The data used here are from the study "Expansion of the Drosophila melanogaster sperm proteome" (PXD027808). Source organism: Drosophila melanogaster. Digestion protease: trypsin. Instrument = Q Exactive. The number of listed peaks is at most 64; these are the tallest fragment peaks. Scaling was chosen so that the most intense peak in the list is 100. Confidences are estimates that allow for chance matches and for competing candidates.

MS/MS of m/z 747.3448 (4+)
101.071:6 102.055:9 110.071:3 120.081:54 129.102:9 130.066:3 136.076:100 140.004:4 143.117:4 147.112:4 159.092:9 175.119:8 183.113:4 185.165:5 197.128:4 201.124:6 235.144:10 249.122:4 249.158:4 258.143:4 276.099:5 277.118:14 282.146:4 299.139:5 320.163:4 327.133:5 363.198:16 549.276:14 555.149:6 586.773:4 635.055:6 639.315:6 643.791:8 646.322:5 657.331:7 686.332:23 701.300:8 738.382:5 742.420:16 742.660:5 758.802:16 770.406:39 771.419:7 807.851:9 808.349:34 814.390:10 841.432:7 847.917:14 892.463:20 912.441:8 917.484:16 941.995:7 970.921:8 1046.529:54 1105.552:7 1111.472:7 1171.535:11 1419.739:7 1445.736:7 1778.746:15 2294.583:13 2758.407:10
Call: RGVNETIFEYYVDDNGNWQHWSTR - 0.90
Modified residues: none
Calculated monoisotopic mass: 2985.3430 Da
Precursor mass error: +2.4 ppm
Share of listed intensity explained: 60%
Protein match: Male fertility factor kl3 (kl-3, A8Y5B7)
Location: 2488-2511
Organism: Drosophila melanogaster
Precursor neutral mass: 2985.350 Da
Stretches of unproven order: R1-T6, V12-N15, G16-W18, S22-T23
Fragment assignments:
101.071 6 Q immonium
102.055 9 E immonium
110.071 3 H immonium
120.081 54 F immonium
129.102 9 n/a
130.066 3 n/a
136.076 100 Y immonium
140.004 4 n/a
143.117 4 n/a
147.112 4 n/a
159.092 9 W immonium
175.119 8 y1
183.113 4 n/a
185.165 5 n/a
197.128 4 n/a
201.124 6 n/a
235.144 10 n/a
249.122 4 internal FE-CO
249.158 4 n/a
258.143 4 n/a
276.099 5 n/a
277.118 14 internal FE
282.146 4 n/a
299.139 5 internal YY-CO
320.163 4 b6-H2O++
327.133 5 internal YY
363.198 16 y3
549.276 14 y4
555.149 6 n/a
586.773 4 n/a
635.055 6 n/a
639.315 6 b6-H2O
643.791 8 n/a
646.322 5 n/a
657.331 7 b6
686.332 23 y5
701.300 8 n/a
738.382 5 n/a
742.420 16 a7
742.660 5 n/a
758.802 16 n/a
770.406 39 b7
771.419 7 n/a
807.851 9 y13++
808.349 34 n/a
814.390 10 y6
841.432 7 n/a
847.917 14 n/a
892.463 20 n/a
912.441 8 n/a
917.484 16 b8
941.995 7 n/a
970.921 8 y15++
1046.529 54 b9
1105.552 7 n/a
1111.472 7 n/a
1171.535 11 y9
1419.739 7 n/a
1445.736 7 n/a
1778.746 15 n/a
2294.583 13 n/a
2758.407 10 n/a